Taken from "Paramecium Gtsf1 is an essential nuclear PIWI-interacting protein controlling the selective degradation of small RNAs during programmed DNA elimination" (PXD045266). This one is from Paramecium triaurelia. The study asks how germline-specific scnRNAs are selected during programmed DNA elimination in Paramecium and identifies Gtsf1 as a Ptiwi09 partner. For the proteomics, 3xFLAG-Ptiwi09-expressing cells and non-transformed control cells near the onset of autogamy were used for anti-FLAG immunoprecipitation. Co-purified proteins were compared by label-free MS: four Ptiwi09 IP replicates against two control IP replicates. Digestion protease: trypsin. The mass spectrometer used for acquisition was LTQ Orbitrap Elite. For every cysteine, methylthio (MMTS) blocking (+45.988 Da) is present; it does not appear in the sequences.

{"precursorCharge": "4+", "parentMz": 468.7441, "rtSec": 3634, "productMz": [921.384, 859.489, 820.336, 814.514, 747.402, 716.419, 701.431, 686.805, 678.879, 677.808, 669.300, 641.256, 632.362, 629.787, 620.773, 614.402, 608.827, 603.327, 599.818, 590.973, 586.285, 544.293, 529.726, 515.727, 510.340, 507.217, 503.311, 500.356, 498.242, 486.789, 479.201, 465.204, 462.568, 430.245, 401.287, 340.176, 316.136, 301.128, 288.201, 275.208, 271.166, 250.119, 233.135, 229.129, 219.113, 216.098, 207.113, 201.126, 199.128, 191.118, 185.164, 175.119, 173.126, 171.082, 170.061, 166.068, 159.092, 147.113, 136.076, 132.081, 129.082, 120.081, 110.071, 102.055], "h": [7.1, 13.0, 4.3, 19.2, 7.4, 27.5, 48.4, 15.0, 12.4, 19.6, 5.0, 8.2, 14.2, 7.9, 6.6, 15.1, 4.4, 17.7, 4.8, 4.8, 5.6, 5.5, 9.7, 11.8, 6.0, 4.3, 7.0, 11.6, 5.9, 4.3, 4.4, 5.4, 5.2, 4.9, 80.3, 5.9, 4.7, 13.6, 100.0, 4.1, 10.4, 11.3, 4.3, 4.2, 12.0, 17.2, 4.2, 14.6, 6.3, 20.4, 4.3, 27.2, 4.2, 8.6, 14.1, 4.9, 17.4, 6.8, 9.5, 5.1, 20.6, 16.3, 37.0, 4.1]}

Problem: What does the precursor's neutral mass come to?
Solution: 1870.947 Da, obtained as 4 × (m/z − 1.00728).

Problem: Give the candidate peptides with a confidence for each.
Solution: {"TNYHSFNGHISNVILR": 0.99}

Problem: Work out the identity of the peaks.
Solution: {"110.071": "Imm-H", "120.081": "Imm-F", "136.076": "Imm-Y", "175.119": "y1", "216.098": "b2", "288.201": "y2", "301.128": "int YH", "401.287": "y3", "500.356": "y4", "529.726": "b9^2", "590.973": "y15^3", "614.402": "y5", "620.773": "b11-H2O^2", "629.787": "b11^2", "678.879": "y12^2", "686.805": "b12^2", "701.431": "y6", "747.402": "y13^2", "814.514": "y7", "921.384": "b8"}

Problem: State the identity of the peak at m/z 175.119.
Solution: m/z 175.119, ion y1, the last residue (R), charge 1+.